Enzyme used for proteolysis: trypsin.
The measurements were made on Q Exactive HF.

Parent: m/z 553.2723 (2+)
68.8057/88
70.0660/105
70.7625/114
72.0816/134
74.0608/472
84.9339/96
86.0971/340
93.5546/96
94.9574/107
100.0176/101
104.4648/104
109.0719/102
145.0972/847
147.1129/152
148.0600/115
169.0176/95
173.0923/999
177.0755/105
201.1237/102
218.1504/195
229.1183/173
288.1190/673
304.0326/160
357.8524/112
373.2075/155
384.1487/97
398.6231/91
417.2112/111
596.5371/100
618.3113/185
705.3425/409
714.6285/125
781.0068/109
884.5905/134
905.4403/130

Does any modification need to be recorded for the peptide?
Modifications to report: none.

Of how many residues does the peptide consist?
Number of residues: 11.

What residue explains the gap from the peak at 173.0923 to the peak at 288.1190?
The gap equals 115.0267 and corresponds to aspartate (D), which has a residue mass of 115.0269.

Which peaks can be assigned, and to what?
147.1129 → y1
218.1504 → y2
618.3113 → y6
705.3425 → y7
173.0923 → b2
288.1190 → b3
201.1237 → y2-NH3
74.0608 → a1
145.0972 → a2
229.1183 → internal DL
72.0816 → imm V
86.0971 → imm L/I

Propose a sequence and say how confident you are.
TADLSGEVDAK
Estimated confidence: 0.99